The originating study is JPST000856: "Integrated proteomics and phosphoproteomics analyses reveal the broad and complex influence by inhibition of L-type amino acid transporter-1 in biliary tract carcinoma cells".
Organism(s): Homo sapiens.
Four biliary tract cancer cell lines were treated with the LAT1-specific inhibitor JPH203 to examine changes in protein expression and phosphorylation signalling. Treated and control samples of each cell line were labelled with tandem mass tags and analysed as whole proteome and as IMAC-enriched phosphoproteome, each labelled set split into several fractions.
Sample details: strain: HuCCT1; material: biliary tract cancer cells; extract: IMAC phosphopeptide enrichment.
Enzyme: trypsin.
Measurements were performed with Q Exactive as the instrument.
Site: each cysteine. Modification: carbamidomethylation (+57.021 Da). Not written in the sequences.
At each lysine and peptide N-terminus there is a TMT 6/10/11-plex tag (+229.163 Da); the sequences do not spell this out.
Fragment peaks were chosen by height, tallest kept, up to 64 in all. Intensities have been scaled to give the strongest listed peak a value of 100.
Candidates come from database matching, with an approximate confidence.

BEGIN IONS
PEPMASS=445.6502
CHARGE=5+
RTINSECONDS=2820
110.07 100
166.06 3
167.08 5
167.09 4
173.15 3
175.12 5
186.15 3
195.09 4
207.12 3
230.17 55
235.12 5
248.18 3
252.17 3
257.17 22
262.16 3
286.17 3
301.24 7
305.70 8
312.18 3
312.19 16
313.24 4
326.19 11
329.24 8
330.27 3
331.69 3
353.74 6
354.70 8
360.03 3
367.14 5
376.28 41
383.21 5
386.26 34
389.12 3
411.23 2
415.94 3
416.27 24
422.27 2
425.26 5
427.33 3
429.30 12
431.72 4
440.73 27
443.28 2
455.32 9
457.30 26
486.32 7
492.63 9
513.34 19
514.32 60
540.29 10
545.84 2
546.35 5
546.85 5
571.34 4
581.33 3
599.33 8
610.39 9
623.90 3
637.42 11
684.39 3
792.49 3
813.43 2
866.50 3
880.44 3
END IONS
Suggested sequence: VGAGHGGDPKLS[+79.9663]PHK [confident, 99%]
Monoisotopic mass: 2223.2134 Da | Error: +0.6 ppm | Protein match: Immortalization up-regulated protein (IMUP, Q9GZP8) | Stretches of unproven order: P9-S12
Labelled peaks: imm. H 110.07, b4 514.32, whole tag 230.17, y1 376.28, b2 386.26, b8 2+ 440.73, b3 457.30, y2 2+ 257.17, y2 513.34, a3 429.30, b5 2+ 326.19, y3 610.39, internal PK 455.32, b1 329.24, y3 2+ 305.70, b6 2+ 354.70, a4 486.32, a1 301.24, internal PH 235.12, internal HGGD 367.14, b7 2+ 383.21, internal GH 195.09, b8-H2O 2+ 431.72, internal GH-CO 167.09, y5-H3PO4 792.49, y7-H3PO4 2+ 623.90, internal PH-CO 207.12, internal PK-CO 427.33, b8 880.44